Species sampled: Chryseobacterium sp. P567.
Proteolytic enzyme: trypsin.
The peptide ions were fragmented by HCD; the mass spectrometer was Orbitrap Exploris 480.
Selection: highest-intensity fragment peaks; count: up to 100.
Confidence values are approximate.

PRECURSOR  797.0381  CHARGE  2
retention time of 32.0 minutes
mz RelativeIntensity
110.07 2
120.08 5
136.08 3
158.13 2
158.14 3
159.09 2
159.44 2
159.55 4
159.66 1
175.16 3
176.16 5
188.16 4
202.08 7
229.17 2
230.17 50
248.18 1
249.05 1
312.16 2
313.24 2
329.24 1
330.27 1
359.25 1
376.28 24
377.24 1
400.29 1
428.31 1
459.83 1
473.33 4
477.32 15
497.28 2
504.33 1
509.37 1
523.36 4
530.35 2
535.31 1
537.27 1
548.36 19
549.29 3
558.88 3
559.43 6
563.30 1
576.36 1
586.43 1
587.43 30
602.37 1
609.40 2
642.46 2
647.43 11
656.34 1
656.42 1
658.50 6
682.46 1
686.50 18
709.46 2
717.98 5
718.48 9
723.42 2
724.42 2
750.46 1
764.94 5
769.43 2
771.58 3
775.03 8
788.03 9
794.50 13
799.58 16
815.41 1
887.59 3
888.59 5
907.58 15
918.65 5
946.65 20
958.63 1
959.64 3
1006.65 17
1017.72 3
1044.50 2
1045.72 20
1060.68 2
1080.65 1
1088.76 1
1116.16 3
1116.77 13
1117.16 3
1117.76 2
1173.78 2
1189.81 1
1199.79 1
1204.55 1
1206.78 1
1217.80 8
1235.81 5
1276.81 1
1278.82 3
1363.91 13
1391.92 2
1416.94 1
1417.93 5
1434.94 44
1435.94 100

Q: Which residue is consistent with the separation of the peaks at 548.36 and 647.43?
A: The step is 99.07; valine (V) has residue mass 99.07 and matches it.

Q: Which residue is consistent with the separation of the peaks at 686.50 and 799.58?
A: The spacing of 113.08 matches leucine or isoleucine (L/I), whose residue mass is 113.08.

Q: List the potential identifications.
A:
1) [+229.1629]-K[+229.1629]VLFVATK[+229.1629]: 0.99

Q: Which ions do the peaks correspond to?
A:
ion	m/z
Imm-F	120.08
cleaved tag	230.17
y1-NH3	359.25
y1	376.28
y2	477.32
b5++	523.36
y3-H2O	530.35
y3	548.36
b6++	558.88
a1	559.43
b1	587.43
b7++	609.40
y4	647.43
a2	658.50
b2	686.50
a3	771.58
precursor-H2O++	788.03
y5	794.50
b3	799.58
y6	907.58
a4	918.65
b4	946.65
y7	1006.65
a5	1017.72
b5	1045.72
a7	1189.81
b7-H2O	1199.79
b7	1217.80

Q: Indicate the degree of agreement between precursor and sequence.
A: The m/z should be 797.0390 in theory, so the error is -1.1 ppm.

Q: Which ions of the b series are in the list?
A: b1, b2, b3, b4, b5, b6 and b7.